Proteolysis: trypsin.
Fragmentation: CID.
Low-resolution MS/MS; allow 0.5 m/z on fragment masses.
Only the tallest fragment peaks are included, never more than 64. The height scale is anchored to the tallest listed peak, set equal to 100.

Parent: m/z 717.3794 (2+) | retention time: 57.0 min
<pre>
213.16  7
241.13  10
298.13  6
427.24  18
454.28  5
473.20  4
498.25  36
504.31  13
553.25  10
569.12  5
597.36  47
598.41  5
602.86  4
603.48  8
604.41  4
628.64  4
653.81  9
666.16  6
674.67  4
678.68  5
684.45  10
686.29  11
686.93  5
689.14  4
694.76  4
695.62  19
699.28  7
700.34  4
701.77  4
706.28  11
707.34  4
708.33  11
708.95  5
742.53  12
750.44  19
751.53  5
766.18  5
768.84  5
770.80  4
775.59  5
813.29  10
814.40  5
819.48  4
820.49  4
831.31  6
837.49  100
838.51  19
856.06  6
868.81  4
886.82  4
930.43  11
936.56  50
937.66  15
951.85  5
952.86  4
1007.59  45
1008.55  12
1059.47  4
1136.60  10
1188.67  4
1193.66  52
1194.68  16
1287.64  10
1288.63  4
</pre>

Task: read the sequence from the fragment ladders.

The 2+ precursor at m/z 717.3794 corresponds to a neutral mass of 1432.744 Da.

The y-ion series, read from the C-terminus, with a start of 19.018 (water plus a proton):
y 504.31: +485.29 = residues left unassigned
y 603.48: +99.17 = V
y 750.44: +146.96 = F
y 837.49: +87.05 = S
y 936.56: +99.07 = V
y 1007.59: +71.03 = A
y 1136.60: +129.01 = E
y 1193.66: +57.06 = G
Step from the final y ion to the whole peptide (MH+): 240.09 = residues left unassigned

Stepping through the b ions from the N-terminus, beginning from a proton (1.007):
b 241.13: +240.12 = residues left unassigned
b 298.13: +57.00 = G
b 427.24: +129.11 = E
b 498.25: +71.01 = A
b 597.36: +99.11 = V
b 684.45: +87.09 = S
b 930.43: +245.98 = a gap that could be D + M, or F + V, or M(+15.99) + V
b 1059.47: +129.04 = E
b 1188.67: +129.20 = E
b 1287.64: +98.97 = V
Step from the last b ion to MH+ less water: 128.10 = K/Q

These steps get as far as [gap 240.12]GEAVSFVEEV(K/Q), leaving the gaps open.

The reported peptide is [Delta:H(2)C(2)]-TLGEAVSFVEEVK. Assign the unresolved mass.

Gap 240.12 -> [Delta:H(2)C(2)]-TL (240.147)
Its calculated mass is 1432.745 Da, and the precursor gives 1432.744.

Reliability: 90%
Labelled peaks:
- a2, 213.16
- b2, 241.13
- b3, 298.13
- b4, 427.24
- b5, 498.25
- y4, 504.31
- b6, 597.36
- b6 iso1, 598.41
- y5, 603.48
- y5 iso1, 604.41
- y12^2+, 653.81
- b7, 684.45
- prec-H2O^2+, 708.33
- y6, 750.44
- y6 iso1, 751.53
- y7-H2O, 819.48
- y7, 837.49
- y7 iso1, 838.51
- b9, 930.43
- y8, 936.56
- y8 iso1, 937.66
- y9, 1007.59
- y9 iso1, 1008.55
- b10, 1059.47
- y10, 1136.60
- b11, 1188.67
- y11, 1193.66
- y11 iso1, 1194.68
- b12, 1287.64